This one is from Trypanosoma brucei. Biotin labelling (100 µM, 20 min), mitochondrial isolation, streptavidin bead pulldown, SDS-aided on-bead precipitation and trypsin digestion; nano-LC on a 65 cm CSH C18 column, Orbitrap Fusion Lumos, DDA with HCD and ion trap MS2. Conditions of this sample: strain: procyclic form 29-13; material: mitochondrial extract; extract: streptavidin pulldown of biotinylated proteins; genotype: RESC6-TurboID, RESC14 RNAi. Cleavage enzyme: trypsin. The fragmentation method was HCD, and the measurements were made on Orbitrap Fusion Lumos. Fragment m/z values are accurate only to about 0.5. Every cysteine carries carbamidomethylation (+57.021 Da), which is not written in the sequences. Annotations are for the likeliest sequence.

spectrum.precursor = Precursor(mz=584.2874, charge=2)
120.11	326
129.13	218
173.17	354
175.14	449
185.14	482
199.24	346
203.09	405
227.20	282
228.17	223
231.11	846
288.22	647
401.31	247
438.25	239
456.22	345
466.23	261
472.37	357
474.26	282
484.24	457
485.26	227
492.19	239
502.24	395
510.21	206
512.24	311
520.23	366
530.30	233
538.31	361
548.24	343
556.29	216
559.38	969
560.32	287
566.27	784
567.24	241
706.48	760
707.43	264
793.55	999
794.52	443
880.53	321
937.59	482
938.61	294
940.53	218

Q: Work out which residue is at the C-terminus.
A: Arginine, i.e. R.

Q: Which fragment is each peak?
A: 120.11: imm(F), 175.14: y1, 203.09: a2, 231.11: b2, 288.22: y2, 401.31: y3, 472.37: y4, 559.38: y5, 560.32: y5 M+1, 706.48: y6, 707.43: y6 M+1, 793.55: y7, 794.52: y7 M+1, 880.53: y8, 937.59: y9, 938.61: y9 M+1

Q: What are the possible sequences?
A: DDGSSFSAILR, probability 0.99

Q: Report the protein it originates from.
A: Aconitate hydratase (Tb10.61.2880, Q388J9), residues 859 to 869.